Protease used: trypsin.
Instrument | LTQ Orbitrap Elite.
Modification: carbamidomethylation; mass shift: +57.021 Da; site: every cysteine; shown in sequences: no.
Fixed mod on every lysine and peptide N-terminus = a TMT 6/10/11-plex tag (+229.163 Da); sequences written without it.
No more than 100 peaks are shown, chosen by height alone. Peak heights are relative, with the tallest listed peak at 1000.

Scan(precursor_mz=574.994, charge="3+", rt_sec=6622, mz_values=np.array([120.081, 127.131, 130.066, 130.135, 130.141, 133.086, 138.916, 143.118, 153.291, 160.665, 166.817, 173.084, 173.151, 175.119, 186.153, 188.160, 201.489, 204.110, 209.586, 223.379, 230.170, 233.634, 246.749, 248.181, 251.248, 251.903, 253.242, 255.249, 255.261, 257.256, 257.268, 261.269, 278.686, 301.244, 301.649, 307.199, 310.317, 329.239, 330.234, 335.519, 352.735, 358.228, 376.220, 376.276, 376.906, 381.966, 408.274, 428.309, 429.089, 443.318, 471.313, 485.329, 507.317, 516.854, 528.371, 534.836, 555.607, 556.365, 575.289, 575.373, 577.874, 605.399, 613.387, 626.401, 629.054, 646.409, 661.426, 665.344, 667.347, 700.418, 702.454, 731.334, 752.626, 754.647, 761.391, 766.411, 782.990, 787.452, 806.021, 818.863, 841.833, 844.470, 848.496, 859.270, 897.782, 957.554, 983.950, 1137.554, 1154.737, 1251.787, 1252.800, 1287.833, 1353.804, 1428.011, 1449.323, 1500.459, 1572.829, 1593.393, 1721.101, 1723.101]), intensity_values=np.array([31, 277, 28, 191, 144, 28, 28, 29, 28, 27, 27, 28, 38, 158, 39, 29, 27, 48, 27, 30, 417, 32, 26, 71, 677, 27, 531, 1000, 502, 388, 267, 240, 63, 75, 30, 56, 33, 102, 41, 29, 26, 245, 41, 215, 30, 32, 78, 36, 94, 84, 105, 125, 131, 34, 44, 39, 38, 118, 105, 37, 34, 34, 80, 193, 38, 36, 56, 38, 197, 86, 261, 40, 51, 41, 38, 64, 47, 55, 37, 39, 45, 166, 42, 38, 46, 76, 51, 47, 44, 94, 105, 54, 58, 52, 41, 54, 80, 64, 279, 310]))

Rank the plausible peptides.
VVGAGSSGLVCMK
Confidence in the match: 99%

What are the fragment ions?
127.131 (tag reporter); 130.135 (tag reporter); 130.141 (tag reporter); 230.170 (whole tag); 301.244 (a1); 329.239 (b1); 376.276 (y1); 428.309 (b2); 485.329 (b3); 507.317 (y2); 528.371 (a4); 556.365 (b4); 613.387 (b5); 667.347 (y3); 700.418 (b6); 766.411 (y4); 787.452 (b7); 844.470 (b8); 957.554 (b9)

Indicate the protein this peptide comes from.
Flavin-containing monooxygenase (A0A3Q2FPE0), residues 7 to 19.

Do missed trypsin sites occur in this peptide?
No missed cleavages.